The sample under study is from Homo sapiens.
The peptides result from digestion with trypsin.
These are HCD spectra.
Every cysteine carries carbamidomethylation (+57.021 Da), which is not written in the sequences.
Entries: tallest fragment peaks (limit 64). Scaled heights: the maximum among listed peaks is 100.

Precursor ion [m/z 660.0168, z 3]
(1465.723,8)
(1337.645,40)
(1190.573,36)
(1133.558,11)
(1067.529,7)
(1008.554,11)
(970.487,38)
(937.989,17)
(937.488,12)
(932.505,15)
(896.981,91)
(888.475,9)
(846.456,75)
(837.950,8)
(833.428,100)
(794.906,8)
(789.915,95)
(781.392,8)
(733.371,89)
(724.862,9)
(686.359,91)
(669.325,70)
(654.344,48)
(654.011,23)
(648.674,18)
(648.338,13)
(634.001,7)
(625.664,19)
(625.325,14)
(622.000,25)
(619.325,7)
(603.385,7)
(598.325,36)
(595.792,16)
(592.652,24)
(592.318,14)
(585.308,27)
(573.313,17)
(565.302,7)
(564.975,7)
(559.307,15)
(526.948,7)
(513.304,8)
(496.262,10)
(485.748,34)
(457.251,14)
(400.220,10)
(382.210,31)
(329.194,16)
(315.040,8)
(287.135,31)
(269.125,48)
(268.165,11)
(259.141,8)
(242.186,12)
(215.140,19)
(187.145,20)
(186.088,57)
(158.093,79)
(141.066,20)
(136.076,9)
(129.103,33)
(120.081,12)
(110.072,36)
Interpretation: NATLLKFGYHFTQQGPR [99%]
PTMs: none | Chemical formula: C91H136N26O24 | Theoretical neutral mass: 1977.0221 Da | Mass error: +3.3 ppm | Intensity explained: 83% | Protein match: Tropomodulin-1 (TMOD1, P28289) | Residues: 309-325
Annotated peaks:
(1465.723,8) <none>
(1337.645,40) <y11>
(1190.573,36) <y10>
(1133.558,11) <y9>
(1067.529,7) <none>
(1008.554,11) <b9>
(970.487,38) <y8>
(937.989,17) <none>
(937.488,12) <none>
(932.505,15) <y16(2+)>
(896.981,91) <y15(2+)>
(888.475,9) <y15-NH3(2+)>
(846.456,75) <y14(2+)>
(837.950,8) <y14-NH3(2+)>
(833.428,100) <y7>
(794.906,8) <none>
(789.915,95) <y13(2+)>
(781.392,8) <none>
(733.371,89) <y12(2+)>
(724.862,9) <y12-NH3(2+)>
(686.359,91) <y6>
(669.325,70) <y11(2+)>
(654.344,48) <prec-NH3(3+)>
(654.011,23) <prec-H2O(3+)>
(648.674,18) <none>
(648.338,13) <none>
(634.001,7) <none>
(625.664,19) <none>
(625.325,14) <none>
(622.000,25) <y16(3+)>
(619.325,7) <none>
(603.385,7) <none>
(598.325,36) <y15(3+)>
(595.792,16) <y10(2+)>
(592.652,24) <none>
(592.318,14) <none>
(585.308,27) <y5>
(573.313,17) <b10(2+)>
(565.302,7) <none>
(564.975,7) <none>
(559.307,15) <none>
(526.948,7) <none>
(513.304,8) <b5>
(496.262,10) <b9-NH3(2+)>
(485.748,34) <y8(2+)>
(457.251,14) <y4>
(400.220,10) <b4>
(382.210,31) <b4-H2O>
(329.194,16) <y3>
(315.040,8) <none>
(287.135,31) <b3>
(269.125,48) <b3-H2O>
(268.165,11) <none>
(259.141,8) <a3>
(242.186,12) <internal LK>
(215.140,19) <internal TL>
(187.145,20) <internal TL-CO>
(186.088,57) <b2>
(158.093,79) <a2>
(141.066,20) <none>
(136.076,9) <immonium Y>
(129.103,33) <none>
(120.081,12) <immonium F>
(110.072,36) <immonium H>